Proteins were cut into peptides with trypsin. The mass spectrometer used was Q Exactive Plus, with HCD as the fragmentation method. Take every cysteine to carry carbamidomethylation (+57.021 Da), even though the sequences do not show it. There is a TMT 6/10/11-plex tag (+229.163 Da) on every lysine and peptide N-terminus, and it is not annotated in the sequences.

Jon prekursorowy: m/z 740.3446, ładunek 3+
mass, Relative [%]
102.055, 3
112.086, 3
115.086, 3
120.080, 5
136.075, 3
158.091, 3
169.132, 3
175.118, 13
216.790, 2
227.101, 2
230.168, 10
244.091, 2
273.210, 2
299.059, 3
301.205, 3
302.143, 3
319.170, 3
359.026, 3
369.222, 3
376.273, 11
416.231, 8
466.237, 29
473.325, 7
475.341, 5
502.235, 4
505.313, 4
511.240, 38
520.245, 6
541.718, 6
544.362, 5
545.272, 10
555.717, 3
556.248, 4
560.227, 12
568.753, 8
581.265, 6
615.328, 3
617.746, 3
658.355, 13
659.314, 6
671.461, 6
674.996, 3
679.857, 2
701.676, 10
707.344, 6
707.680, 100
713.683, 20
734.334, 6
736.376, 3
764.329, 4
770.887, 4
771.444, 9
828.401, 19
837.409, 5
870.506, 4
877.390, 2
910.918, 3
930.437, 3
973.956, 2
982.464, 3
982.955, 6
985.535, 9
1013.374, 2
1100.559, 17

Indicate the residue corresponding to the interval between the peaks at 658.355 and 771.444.
Between the peaks lies a gap of 113.089, matching leucine or isoleucine (L/I), for which the residue mass is 113.084.

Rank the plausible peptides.
ADELLVDDTRNS[+79.9663]DFGSR
Posterior probability: 95%

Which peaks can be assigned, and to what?
102.055: imm(E); 112.086: imm(R-NH3); 120.080: imm(F); 158.091: y1-NH3+; 175.118: y1+; 230.168: tag ion; 273.210: a1+; 301.205: b1+; 302.143: y3-NH3+; 319.170: y3+; 416.231: b2+; 466.237: y4+; 511.240: y9-H3PO4++; 545.272: b3+; 560.227: y9++; 568.753: y10-H3PO4++; 581.265: y5+; 617.746: y10++; 658.355: b4+; 707.680: precursor-H3PO4+++; 734.334: precursor-H2O+++; 736.376: b11++; 764.329: y7-H3PO4+; 770.887: b12-H3PO4++; 771.444: b5+; 828.401: b13-H3PO4++; 870.506: b6+; 877.390: b13++; 910.918: y16-H3PO4++; 930.437: b15-H3PO4++; 973.956: b16-H3PO4++; 985.535: b7+; 1100.559: b8+

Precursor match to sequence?
Calculation gives m/z 740.3441, hence an error of +0.6 ppm.

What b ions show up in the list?
b1, b2, b3, b4, b5, b6, b7, b8, b11 and b13.

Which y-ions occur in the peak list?
y1, y3, y4, y5, y9 and y10.

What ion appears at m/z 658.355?
It is b4+ at m/z 658.355: the first 4 residues (ADEL), charge 1+.